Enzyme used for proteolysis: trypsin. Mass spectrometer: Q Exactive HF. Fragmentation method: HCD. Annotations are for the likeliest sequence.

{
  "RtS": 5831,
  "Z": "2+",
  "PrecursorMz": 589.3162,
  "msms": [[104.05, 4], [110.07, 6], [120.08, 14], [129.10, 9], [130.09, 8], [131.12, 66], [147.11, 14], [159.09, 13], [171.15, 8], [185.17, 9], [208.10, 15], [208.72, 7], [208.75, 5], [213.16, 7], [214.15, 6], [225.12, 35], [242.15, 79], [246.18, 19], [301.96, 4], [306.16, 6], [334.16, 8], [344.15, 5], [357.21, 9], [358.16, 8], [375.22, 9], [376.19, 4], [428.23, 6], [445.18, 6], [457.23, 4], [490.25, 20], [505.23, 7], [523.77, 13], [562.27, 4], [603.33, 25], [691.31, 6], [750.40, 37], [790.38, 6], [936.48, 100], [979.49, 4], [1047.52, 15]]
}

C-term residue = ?
Lysine, symbol K.

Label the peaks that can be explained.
{"y1 +K": 147.11, "y2 +V": 246.18, "y3 +E": 375.22, "y4 +D": 490.25, "y5 +L": 603.33, "y6 +F": 750.40, "y7 +W": 936.48, "b2 +LQ": 242.15, "b3 +W": 428.23, "y1-H2O": 129.10, "y1-NH3": 130.09, "y3-H2O": 357.21, "y8-NH3": 1047.52, "y8-H2O 2+": 523.77, "b2-NH3": 225.12, "a2": 214.15, "internal WF-CO": 306.16, "internal WF": 334.16, "internal DEV": 344.15, "internal LDE": 358.16, "internal FLD": 376.19, "internal LDEV": 457.23, "internal FLDE": 505.23, "internal WFLD": 562.27, "immonium F": 120.08, "immonium W": 159.09}

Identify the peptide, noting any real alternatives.
LQWFLDEVK - 0.99